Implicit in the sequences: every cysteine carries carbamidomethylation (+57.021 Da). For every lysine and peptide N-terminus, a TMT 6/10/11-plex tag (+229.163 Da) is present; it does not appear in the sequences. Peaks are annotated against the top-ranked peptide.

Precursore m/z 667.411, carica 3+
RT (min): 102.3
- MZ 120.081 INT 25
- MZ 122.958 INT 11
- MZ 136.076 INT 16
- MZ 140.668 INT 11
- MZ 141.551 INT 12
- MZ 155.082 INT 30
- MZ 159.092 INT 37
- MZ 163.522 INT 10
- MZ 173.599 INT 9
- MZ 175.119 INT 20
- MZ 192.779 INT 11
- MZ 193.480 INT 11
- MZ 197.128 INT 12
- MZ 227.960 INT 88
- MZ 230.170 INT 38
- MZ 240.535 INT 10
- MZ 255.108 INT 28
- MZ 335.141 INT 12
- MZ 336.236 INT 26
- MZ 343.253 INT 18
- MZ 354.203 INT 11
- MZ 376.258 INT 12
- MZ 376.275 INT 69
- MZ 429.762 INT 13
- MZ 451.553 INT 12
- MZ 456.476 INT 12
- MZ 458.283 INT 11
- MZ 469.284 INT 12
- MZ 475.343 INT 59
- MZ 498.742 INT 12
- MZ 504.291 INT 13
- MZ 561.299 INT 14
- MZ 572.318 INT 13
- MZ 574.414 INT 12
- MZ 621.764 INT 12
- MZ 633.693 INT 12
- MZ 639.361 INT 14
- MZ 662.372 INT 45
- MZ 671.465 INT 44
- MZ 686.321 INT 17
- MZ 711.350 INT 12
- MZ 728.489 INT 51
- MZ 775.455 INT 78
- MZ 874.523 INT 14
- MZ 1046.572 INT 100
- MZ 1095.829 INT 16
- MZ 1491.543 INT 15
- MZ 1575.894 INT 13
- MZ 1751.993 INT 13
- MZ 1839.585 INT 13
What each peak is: 376.275 y1; 475.343 y2; 574.414 y3; 671.465 y4; 336.236 y4^2; 728.489 y5; 458.283 b2; 662.372 b4; 775.455 b5; 874.523 b6; 1046.572 b8; 155.082 internal GP; 197.128 internal PV; 120.081 imm(F); 230.170 whole tag
Proposed peptide: VEFGLVGDLLGPVVK (99%)
Modifications: only the fixed ones | Calculated mass: 1999.2123 Da | Bond coverage: 10 of 14 | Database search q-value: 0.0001

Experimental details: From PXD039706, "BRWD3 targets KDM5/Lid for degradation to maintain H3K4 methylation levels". The specimen is from Drosophila melanogaster. Sample conditions: material: embryos; time: 18-24 h after egg laying; extract: anti-HA immunoprecipitation; mixed conditions: BRWD3-HA IP and Oregon-R control IP, 3 replicates each. Proteins were proteolysed with trypsin. The peptide ions were fragmented by HCD; the mass spectrometer was Orbitrap Fusion.